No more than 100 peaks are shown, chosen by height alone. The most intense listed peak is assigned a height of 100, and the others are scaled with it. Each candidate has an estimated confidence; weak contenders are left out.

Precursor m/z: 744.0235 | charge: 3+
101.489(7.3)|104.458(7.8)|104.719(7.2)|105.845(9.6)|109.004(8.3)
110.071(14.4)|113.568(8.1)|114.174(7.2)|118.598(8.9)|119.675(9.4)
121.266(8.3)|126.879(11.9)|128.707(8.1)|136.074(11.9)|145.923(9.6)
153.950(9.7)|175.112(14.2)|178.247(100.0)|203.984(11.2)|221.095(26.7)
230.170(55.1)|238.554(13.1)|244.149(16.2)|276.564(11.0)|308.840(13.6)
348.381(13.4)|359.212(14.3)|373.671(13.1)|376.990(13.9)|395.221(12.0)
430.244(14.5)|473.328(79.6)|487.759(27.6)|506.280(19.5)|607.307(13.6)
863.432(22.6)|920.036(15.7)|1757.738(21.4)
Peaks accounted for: 473.328 y2 | 430.244 y5(2+) | 487.759 y6(2+) | 359.212 b1 | 506.280 b2 | 863.432 b5 | 1757.738 b12 | 136.074 Y immonium | 230.170 cleaved tag
Ranked matches:
1. [TMT6plex]-EFLEDYDDDRDDPK[TMT6plex] (prob. 90%)
PTMs: a TMT 6/10/11-plex tag on the N-terminus and a TMT 6/10/11-plex tag on K14 | Formula: C91[13C]8H146N20[15N]2O36 | Theoretical neutral mass: 2229.0479 Da | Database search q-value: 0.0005 | From protein: RNA-binding protein 25 (RBM25, P49756)

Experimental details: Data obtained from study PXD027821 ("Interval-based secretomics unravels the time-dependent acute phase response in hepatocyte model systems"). This one is from Homo sapiens. Experimental condition: material: secretome (cell culture supernatant). Cleavage enzyme: trypsin. The instrument used was Q Exactive.